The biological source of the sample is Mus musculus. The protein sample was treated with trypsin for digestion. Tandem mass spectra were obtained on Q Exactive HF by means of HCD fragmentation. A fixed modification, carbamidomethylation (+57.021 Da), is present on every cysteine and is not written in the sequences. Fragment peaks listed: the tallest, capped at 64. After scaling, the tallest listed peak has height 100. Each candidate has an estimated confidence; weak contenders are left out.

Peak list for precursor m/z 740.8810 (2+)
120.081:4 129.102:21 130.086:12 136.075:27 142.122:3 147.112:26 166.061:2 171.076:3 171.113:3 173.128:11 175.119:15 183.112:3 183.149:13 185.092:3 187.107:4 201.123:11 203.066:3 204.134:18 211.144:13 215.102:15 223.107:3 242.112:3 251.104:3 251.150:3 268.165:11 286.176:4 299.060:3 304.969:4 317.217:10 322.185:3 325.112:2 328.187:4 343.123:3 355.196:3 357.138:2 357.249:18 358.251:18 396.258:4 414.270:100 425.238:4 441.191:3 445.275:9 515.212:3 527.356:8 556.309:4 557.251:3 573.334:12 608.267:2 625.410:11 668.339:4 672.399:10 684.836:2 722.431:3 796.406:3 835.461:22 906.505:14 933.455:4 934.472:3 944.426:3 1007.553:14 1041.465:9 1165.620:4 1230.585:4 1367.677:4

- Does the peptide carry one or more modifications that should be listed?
  No modification to report.

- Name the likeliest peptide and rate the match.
  LSDGTTAYVQQAVK
Estimated confidence: secure
Alternative assignments: none in contention

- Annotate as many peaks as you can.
  * 136.08 = imm(Y)
* 147.11 = y1
* 835.46 = y7
* 129.10 = y1-H2O
* 1007.55 = y9
* 906.51 = y8
* 573.33 = y5
* 130.09 = y1-NH3
* 173.13 = a2
* 201.12 = b2
* 672.40 = y6
* 317.22 = y3
* 445.28 = y4
* 1165.62 = y11
* 556.31 = y5-NH3
* 1367.68 = y13
* 183.11 = b2-H2O
* 557.25 = b6-H2O

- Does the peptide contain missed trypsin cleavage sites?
  Zero missed sites.

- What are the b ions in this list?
  b2.